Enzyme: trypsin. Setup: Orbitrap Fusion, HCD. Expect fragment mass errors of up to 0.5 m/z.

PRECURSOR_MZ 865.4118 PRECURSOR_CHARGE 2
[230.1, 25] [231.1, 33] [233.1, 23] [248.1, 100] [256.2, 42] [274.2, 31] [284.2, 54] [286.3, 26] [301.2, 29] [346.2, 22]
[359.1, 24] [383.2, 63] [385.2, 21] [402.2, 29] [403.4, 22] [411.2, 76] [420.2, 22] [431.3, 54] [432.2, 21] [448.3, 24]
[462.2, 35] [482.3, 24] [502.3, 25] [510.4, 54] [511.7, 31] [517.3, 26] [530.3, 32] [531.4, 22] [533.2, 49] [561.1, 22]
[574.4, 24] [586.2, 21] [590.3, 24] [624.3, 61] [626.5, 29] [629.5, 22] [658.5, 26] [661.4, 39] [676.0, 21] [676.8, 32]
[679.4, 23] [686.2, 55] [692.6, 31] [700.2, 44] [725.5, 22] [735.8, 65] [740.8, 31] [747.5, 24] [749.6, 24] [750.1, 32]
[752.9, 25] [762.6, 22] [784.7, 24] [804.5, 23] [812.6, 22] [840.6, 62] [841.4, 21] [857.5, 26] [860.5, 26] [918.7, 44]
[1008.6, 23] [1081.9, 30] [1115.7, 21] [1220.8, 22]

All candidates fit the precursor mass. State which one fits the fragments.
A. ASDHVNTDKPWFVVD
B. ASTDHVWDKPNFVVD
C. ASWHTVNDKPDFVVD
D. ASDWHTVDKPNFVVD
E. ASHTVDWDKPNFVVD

It's A: ASDHVNTDKPWFVVD.

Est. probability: 99%
Assigned peaks:
ion	m/z
y2	233.1
y6	762.6
y10	1220.8
b3	274.2
b4	411.2
b5	510.4
b6	624.3
b7	725.5
b8	840.6
b13++	749.6
b3-H2O	256.2
a5	482.3
b8 13C	841.4